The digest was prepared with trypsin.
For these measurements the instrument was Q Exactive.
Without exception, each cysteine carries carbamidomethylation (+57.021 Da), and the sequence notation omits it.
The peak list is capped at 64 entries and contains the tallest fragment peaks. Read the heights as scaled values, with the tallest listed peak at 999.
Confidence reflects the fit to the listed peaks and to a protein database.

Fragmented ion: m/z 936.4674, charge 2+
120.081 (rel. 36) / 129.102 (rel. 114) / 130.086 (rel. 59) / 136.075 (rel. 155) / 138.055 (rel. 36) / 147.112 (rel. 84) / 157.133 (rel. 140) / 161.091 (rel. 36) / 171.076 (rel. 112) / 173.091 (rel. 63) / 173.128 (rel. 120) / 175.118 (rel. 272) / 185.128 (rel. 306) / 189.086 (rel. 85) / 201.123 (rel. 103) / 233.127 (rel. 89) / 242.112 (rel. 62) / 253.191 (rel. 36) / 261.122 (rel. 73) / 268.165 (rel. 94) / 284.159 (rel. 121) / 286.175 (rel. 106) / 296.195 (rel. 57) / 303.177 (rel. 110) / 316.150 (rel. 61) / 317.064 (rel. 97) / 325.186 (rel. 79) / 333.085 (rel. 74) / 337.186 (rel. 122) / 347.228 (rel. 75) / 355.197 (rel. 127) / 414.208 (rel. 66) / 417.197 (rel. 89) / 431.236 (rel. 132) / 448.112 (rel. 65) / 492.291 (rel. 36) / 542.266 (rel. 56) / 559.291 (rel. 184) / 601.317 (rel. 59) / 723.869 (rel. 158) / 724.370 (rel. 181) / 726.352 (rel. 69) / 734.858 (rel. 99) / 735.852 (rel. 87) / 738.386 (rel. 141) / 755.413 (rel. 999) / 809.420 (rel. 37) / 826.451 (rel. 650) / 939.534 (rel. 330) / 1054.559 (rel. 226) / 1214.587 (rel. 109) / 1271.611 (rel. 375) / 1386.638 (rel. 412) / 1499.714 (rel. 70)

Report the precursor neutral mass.
1870.920 Da, obtained as 2 × (m/z − 1.00728).

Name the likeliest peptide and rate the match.
LATSLDGCDIAPVQQQR (confidence 0.99)

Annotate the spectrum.
175.118: y1; 303.177: y2; 431.236: y3; 559.291: y4; 755.413: y6; 826.451: y7; 939.534: y8; 1054.559: y9; 1271.611: y11; 1386.638: y12; 1499.714: y13; 185.128: b2; 286.175: b3; 601.317: b6; 414.208: y3-NH3; 542.266: y4-NH3; 738.386: y6-NH3; 809.420: y7-NH3; 268.165: b3-H2O; 355.197: b4-H2O; 157.133: a2; 161.091: int. TS-CO; 171.076: int. TS-H2O; 173.091: int. AT; 173.128: int. SL-CO; 189.086: int. TS; 201.123: int. SL; 316.150: int. SLD; 325.186: int. PVQ; 333.085: int. DGC; 417.197: int. TSLD; 448.112: int. DGCD

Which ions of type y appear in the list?
y1, y2, y3, y4, y6, y7, y8, y9, y11, y12 and y13.

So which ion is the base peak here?
m/z 755.413 is labelled y6, which refers to the last 6 residues (PVQQQR), charge 1+.